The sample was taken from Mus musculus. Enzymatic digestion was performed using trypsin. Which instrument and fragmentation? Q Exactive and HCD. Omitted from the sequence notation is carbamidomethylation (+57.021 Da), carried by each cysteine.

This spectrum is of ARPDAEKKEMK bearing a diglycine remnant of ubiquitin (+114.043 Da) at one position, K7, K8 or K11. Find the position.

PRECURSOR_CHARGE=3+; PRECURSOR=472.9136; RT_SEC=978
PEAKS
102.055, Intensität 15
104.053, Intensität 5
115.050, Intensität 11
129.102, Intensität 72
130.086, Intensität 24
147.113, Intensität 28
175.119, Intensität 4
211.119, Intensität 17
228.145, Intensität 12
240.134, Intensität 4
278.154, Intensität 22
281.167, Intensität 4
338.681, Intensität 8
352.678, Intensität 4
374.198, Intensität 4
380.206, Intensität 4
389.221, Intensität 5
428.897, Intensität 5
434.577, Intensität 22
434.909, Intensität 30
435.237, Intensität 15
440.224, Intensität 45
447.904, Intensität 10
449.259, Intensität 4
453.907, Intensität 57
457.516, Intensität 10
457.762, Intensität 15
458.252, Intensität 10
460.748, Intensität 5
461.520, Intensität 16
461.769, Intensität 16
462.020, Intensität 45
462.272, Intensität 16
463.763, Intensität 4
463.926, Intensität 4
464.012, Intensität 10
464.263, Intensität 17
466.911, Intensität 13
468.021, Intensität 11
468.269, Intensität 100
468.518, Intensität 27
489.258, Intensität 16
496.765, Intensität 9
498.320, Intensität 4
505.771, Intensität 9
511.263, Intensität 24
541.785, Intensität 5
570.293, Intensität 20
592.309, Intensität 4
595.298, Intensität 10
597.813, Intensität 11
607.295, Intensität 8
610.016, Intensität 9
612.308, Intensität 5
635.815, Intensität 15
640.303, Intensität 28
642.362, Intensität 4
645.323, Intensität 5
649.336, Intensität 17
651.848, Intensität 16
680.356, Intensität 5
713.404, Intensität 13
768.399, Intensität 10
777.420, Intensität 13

Checked against y4 at 649.336 and b7 at 768.399: K8 fits, no fit for K7. A fit to y1 at 147.113, y2 at 278.154 and b9++ at 570.293 is obtained with K8 and not with K11. The position is K8, as in ARPDAEKK[GG]EMK.

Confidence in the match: very strong
Peaks accounted for: {"147.113": "y1", "278.154": "y2", "649.336": "y4", "777.420": "y5", "389.221": "y5++", "489.258": "y7++", "595.298": "y9++", "228.145": "b2", "440.224": "b4", "511.263": "b5", "640.303": "b6", "768.399": "b7", "505.771": "b8++", "570.293": "b9++", "635.815": "b10++", "129.102": "y1-H2O", "130.086": "y1-NH3", "211.119": "b2-NH3", "496.765": "b8-H2O++", "612.308": "a6", "466.911": "precursor-H2O+++", "102.055": "imm. E", "104.053": "imm. M"}